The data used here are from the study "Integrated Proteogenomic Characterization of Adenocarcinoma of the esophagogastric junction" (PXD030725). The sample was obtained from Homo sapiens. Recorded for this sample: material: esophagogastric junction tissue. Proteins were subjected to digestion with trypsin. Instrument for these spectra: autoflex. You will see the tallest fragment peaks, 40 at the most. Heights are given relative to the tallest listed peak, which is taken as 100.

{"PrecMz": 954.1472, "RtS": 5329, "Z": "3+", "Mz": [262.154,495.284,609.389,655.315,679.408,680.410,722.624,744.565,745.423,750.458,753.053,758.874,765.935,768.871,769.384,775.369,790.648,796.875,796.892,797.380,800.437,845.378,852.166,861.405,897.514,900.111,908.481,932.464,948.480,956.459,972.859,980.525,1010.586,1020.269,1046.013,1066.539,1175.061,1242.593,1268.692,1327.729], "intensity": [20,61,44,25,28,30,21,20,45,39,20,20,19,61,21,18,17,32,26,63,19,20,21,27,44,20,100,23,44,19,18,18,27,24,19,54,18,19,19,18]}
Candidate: PGGLAVLAAFLEEGPEENSAYEQLLSR
P(correct): 0.90
Theoretical neutral mass: 2859.4291 Da
Mass error: -3.2 ppm
Explained intensity: 48%
Backbone bonds with an ion: 12 of 26
Precursor neutral mass: 2859.420 Da
Order not fixed by the main ion series: P1-V6, L7-A8, G14-E16, E17-N18, S19-A20, E22-L25, S26-R27
Fragment ions: y2 (262.154) | y6 (745.423) | y7 (908.481) | y9 (1066.539) | y11(2+) (655.315) | y14(2+) (796.875) | y15(2+) (861.405) | b6 (495.284) | b8 (679.408) | b9 (750.458) | b10 (897.514) | b11 (1010.586) | b13 (1268.692) | y21-NH3(2+) (1175.061) | precursor-NH3(3+) (948.480)